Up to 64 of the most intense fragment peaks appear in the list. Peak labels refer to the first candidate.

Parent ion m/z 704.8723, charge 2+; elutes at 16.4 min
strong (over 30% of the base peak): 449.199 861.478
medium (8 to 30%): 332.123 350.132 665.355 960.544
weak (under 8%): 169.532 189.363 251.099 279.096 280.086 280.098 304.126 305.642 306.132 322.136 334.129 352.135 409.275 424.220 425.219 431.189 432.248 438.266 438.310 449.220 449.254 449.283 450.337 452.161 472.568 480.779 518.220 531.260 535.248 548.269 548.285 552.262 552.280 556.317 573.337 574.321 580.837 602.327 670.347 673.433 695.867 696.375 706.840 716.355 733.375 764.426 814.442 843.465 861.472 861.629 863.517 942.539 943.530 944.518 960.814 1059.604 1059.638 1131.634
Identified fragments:
424.22: y3
552.28: y4
665.36: y5
764.43: y6
861.48: y7
960.54: y8
480.78: y8²⁺
1059.60: y9
279.10: b2
350.13: b3
449.20: b4
548.27: b5
535.25: y4-NH3
943.53: y8-NH3
332.12: b3-H2O
431.19: b4-H2O
251.10: a2
322.14: a3
695.87: p-H2O²⁺
438.27: internal PVIQ
First choice: (fo)-YSAVVPVIQYNK
Assignment confidence: 90%
Close rivals: -
Calculated mass: 1407.7398 Da
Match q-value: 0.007
Observed mass: 1407.730 Da
Order not fixed by the main ion series: Y1-S2, Y10-K12

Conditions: The protease here was trypsin. For these measurements the instrument was timsTOF Pro and fragmentation was done by CID.